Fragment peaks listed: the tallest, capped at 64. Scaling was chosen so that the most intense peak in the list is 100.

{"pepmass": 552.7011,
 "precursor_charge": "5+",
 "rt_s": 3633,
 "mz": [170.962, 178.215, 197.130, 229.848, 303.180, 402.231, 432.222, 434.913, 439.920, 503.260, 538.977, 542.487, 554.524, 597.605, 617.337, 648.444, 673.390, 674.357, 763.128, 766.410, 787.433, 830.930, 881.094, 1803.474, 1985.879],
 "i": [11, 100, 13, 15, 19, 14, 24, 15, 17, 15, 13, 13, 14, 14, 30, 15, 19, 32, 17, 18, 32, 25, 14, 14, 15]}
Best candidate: VQQMHRPK[GG]LIGEELAQLK[GG]EQR
Chance of being right: 0.30
Other possibilities: anything else (prob. 0.70)
Observed mass: 2758.469 Da
Marked peaks: 303.18: y2; 432.22: y3; 673.39: b10++; 674.36: y4; 766.41: b12++; 787.43: y5; 830.93: b13++

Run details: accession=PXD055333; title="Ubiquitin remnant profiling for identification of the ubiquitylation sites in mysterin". Sample species: Homo sapiens. Recorded for this sample: strain: HEK293T; material: cells; genotype: mysterin RING finger mutant (H4014N) overexpression; extract: K-ε-GG ubiquitin remnant peptide enrichment. Cleavage enzyme: trypsin. Acquisition: HCD on Orbitrap Fusion Lumos.